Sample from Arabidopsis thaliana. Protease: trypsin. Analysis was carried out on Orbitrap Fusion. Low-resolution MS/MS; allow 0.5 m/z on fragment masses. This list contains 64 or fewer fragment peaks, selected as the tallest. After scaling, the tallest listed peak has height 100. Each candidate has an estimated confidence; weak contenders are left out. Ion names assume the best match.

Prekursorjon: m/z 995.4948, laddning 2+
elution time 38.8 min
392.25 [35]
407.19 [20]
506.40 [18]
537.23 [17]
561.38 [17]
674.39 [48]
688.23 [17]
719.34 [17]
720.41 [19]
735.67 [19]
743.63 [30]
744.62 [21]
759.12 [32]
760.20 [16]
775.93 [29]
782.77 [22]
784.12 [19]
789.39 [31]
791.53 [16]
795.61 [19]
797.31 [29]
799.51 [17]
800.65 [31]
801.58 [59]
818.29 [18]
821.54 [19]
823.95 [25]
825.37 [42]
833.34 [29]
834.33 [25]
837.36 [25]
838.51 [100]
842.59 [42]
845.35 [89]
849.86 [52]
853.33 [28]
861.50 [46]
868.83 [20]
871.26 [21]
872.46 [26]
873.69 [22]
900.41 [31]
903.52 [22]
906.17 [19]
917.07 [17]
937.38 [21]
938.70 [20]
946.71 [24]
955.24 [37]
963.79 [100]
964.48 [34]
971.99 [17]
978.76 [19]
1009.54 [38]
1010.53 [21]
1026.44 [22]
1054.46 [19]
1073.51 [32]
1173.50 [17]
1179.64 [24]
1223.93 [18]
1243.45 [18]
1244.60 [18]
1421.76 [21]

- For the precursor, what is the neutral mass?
  By the relation M = (m/z − 1.00728) × 2, M is 1988.975 Da.

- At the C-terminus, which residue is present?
  Lysine, i.e. K.

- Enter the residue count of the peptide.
  The peptide is 17 residues long.

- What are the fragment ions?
  392.25 → b3
537.23 → y9^2
561.38 → y5
674.39 → y6
719.34 → a6
743.63 → y13^2
759.12 → b13^2
789.39 → y7
818.29 → b7
1054.46 → b9
1073.51 → y9
1243.45 → y11

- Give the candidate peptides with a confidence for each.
  DLYINQAVHM[Oxidation]DISGNRK (confidence 0.99)

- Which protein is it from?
  Small ribosomal subunit protein eS7x (RPS7C, Q8LD03), residues 43 to 59 (not unique: other genes encoding it, 1).